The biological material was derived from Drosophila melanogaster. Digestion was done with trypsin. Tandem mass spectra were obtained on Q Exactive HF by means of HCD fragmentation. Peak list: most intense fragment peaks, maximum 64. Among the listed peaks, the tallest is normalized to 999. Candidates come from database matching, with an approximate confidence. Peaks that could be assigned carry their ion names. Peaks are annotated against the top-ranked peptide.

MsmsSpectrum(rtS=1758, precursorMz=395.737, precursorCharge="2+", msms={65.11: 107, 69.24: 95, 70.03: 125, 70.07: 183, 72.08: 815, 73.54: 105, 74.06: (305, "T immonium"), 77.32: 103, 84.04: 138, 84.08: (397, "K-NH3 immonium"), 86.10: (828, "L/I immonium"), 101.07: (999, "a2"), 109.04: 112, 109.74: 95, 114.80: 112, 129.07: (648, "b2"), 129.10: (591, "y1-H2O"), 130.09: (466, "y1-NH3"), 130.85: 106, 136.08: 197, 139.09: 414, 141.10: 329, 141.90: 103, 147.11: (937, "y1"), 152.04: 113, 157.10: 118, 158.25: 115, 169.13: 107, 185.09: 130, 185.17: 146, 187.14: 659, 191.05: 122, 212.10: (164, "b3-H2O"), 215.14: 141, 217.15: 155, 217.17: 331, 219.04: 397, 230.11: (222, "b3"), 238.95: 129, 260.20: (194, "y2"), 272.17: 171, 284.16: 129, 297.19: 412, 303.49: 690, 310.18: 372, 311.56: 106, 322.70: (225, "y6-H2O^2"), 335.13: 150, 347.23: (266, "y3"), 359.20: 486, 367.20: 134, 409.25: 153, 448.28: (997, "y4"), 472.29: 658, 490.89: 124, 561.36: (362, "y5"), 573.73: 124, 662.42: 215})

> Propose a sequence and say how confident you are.
- GATITSIK (high, 99%)

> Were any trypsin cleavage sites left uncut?
No.

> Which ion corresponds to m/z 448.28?
m/z 448.28 is identified as y4, representing the last 4 residues (TSIK), charge 1+.